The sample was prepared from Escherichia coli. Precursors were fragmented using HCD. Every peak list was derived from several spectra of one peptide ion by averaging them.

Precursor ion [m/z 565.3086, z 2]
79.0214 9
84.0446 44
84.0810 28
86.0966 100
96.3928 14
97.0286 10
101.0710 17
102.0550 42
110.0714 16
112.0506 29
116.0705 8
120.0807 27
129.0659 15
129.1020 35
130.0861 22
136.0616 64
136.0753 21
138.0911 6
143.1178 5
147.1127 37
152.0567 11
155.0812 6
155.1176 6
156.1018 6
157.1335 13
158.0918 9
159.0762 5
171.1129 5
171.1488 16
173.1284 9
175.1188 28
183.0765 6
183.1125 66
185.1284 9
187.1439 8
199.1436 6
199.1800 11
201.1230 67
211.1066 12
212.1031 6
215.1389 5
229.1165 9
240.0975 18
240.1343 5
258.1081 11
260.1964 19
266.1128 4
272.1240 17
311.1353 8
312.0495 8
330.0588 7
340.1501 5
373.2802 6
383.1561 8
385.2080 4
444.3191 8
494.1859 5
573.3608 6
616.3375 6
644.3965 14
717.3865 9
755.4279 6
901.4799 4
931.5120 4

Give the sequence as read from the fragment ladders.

Precursor record: m/z 565.3086 | charge 2+ | neutral mass 1128.603 Da.

y ladder, read from the C-terminal end, beginning with water plus a proton (19.018):
y1 147.1127: +128.0949 = K
y2 260.1964: +113.0837 = L/I
y3 373.2802: +113.0838 = L/I
y4 444.3191: +71.0389 = A
y5 573.3608: +129.0417 = E
y6 644.3965: +71.0357 = A
How far from the last y ion to MH+? 485.21 = residues left unassigned

Combined: <485.21>AEALLK. These steps give only the mass of each gap. I and L are not distinguished.

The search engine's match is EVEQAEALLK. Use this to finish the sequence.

485.21 = EVEQ (calculated 485.212)
Whole peptide: calculated 1128.603 Da, measured 1128.603.

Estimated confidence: 99%
Peak annotations:
| m/z | ion |
|---|---|
| 84.0446 | Imm-E-H2O |
| 84.0810 | Imm-K-NH3 |
| 86.0966 | Imm-L/I |
| 101.0710 | Imm-Q |
| 102.0550 | a1 |
| 129.1020 | y1-H2O |
| 130.0861 | y1-NH3 |
| 147.1127 | y1 |
| 201.1230 | a2 |
| 211.1066 | b2-H2O |
| 229.1165 | b2 |
| 260.1964 | y2 |
| 272.1240 | internal AEA |
| 340.1501 | b3-H2O |
| 373.2802 | y3 |
| 385.2080 | internal AEAL |
| 444.3191 | y4 |
| 573.3608 | y5 |
| 644.3965 | y6 |
| 755.4279 | y7-NH3 |